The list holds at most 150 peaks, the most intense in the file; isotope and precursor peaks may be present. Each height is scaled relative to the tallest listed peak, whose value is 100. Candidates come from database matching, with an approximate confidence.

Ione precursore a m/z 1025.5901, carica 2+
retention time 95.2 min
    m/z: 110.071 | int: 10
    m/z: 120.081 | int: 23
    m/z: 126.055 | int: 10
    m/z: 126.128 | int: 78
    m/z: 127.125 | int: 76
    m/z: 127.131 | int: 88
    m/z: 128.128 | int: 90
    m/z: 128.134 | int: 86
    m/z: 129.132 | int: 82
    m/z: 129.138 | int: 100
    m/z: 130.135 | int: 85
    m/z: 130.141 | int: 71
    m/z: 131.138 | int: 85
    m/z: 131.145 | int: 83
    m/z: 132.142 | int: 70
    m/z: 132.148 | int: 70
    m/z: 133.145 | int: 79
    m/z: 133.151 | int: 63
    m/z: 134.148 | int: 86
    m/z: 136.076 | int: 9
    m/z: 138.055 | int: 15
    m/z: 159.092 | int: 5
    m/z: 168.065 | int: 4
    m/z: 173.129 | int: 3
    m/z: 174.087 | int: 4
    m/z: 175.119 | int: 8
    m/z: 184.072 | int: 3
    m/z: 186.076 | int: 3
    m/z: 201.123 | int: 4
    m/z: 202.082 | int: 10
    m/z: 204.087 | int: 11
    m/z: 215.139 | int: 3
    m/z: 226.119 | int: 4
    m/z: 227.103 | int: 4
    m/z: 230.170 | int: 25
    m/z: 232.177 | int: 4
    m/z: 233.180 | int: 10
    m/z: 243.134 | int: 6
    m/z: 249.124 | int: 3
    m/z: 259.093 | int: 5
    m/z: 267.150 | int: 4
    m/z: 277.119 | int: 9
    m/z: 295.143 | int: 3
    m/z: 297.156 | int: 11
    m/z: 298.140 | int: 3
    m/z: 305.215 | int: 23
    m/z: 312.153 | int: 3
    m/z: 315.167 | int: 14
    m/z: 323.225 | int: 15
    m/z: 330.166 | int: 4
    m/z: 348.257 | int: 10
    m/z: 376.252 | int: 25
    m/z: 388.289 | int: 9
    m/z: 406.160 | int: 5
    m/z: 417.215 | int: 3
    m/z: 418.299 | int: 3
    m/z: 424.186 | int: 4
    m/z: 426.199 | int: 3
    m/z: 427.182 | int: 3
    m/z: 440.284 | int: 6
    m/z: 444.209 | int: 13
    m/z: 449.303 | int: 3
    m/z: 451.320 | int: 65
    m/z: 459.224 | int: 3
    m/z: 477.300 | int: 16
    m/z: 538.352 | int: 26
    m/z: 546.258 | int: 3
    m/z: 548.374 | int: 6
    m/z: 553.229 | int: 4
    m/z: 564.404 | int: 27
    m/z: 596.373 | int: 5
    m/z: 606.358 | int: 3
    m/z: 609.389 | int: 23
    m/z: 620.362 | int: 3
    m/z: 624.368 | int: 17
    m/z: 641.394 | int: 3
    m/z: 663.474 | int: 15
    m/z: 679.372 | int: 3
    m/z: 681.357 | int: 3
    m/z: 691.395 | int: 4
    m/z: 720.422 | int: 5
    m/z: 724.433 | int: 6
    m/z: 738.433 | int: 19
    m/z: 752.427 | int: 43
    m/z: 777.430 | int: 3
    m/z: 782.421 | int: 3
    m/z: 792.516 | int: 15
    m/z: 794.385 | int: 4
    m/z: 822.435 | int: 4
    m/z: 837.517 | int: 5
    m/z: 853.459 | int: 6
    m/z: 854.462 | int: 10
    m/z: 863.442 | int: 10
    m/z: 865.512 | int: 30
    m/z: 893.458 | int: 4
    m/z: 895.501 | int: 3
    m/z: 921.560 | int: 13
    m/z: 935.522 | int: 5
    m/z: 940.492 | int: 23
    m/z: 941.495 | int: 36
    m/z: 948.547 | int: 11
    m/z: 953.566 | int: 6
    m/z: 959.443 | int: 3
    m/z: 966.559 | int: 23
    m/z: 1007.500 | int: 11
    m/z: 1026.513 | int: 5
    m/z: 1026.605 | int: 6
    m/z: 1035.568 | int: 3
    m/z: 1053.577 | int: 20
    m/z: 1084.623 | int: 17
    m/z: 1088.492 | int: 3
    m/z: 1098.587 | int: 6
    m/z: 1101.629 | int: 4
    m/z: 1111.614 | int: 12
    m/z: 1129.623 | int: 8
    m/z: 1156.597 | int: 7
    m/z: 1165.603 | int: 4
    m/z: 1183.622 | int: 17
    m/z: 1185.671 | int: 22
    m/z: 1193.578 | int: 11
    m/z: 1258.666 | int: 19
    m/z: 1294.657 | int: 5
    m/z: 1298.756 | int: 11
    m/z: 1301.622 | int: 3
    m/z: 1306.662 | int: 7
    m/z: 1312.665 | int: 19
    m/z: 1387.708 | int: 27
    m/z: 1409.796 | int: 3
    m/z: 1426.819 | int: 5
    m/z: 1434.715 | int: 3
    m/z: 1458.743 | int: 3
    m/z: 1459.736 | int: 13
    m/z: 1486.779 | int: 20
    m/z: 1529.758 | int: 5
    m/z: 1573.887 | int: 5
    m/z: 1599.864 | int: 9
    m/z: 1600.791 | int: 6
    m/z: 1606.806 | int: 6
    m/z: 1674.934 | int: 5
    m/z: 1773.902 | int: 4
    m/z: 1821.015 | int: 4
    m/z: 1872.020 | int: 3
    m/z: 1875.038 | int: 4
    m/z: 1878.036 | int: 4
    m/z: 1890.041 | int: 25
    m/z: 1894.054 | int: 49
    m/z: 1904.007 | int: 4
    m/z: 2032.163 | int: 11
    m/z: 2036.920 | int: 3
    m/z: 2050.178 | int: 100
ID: (+304.21)-ATFQLTYEEVLK(+304.21) (secure, 99%)
Modified residues: a TMTpro tag on the N-terminus and a TMTpro tag on K12; Precursor error: +0.6 ppm; Bond coverage: 11 of 11; Source protein: Inter-alpha-trypsin inhibitor heavy chain H1 (Itih1, B2RYM3); Protein's organism: Rattus norvegicus; Neutral mass: 2049.166 Da; Order not shown by the fragments: none
Ions assigned: 451.320 (y1), 564.404 (y2), 663.474 (y3), 792.516 (y4), 921.560 (y5), 1084.623 (y6), 1185.671 (y7), 1298.756 (y8), 1426.819 (y9), 1573.887 (y10), 1674.934 (y11), 376.252 (b1), 477.300 (b2), 624.368 (b3), 752.427 (b4), 865.512 (b5), 966.559 (b6), 1129.623 (b7), 1258.666 (b8), 1387.708 (b9), 1486.779 (b10), 1599.864 (b11), 1409.796 (y9-NH3), 606.358 (b3-H2O), 948.547 (b6-H2O), 1111.614 (b7-H2O), 348.257 (a1), 449.303 (a2), 596.373 (a3), 724.433 (a4), 837.517 (a5), 1101.629 (a7), 2050.178 (prec), 120.081 (immonium F), 136.076 (immonium Y), 305.215 (tag ion), 126.128 (reporter ion), 127.125 (reporter ion), 127.131 (reporter ion), 128.128 (reporter ion), 128.134 (reporter ion), 129.132 (reporter ion), 129.138 (reporter ion), 130.135 (reporter ion), 130.141 (reporter ion), 131.138 (reporter ion), 131.145 (reporter ion), 132.142 (reporter ion), 132.148 (reporter ion), 133.145 (reporter ion), 133.151 (reporter ion), 134.148 (reporter ion)

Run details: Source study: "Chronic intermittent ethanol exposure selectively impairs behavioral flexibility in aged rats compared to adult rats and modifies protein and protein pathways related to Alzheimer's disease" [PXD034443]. Taxon: Rattus norvegicus. Sample details: material: hippocampus; time: young adult (8 weeks old at start); tmt mix: ethanol gavage and water gavage rats; fraction: 6. The proteins had been digested by trypsin. Acquired on Q Exactive HF.